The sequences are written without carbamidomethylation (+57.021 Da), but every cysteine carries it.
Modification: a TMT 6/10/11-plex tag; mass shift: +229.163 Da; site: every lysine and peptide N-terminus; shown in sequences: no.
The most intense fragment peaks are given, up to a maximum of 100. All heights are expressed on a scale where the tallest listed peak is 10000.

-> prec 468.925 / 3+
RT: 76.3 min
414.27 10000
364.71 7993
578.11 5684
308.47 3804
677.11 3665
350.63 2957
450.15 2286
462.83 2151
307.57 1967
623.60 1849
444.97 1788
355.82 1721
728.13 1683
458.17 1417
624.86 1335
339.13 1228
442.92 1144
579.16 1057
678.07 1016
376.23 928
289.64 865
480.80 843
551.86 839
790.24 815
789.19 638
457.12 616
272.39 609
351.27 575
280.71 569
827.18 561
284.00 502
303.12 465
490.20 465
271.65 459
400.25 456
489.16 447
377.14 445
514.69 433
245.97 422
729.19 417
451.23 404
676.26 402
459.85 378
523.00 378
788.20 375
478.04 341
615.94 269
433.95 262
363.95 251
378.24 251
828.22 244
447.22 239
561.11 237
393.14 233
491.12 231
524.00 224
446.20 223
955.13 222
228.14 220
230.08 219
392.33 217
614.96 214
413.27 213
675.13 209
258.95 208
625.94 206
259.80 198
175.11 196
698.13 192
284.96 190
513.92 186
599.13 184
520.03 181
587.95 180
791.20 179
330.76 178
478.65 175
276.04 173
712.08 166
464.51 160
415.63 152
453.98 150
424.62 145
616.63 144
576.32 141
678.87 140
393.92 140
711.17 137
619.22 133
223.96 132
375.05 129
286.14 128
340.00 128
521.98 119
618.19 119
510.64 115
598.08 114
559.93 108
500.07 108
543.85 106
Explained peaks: 414.27 = b5++ | 364.71 = b4++ | 578.11 = y4 | 677.11 = y5 | 450.15 = y3 | 462.83 = parent-H2O+++ | 444.97 = b2 | 728.13 = b4 | 339.13 = y5++ | 579.16 = y4 iso1 | 678.07 = y5 iso1 | 289.64 = y4++ | 480.80 = y7++ | 551.86 = b7++ | 827.18 = b5 | 729.19 = b4 iso1 | 451.23 = y3 iso1 | 478.04 = b6++ | 828.22 = b5 iso1 | 561.11 = y4-NH3
Likeliest peptide: SQPWVQFQR
Probability: 99%
Modifications: only the fixed ones
Chemical formula: C62[13C]4H98N17[15N]O16
Monoisotopic mass: 1403.7513 Da
Bonds covered: 5 of 8
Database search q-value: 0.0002
Protein's organism: Mus musculus
Stretches of unproven order: S1-Q2, P3-W4, Q8-R9

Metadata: The specimen is from Mus musculus. Proteolytic enzyme: trypsin. MS2 fragmentation method: CID. Fragment tolerance: 0.5 m/z.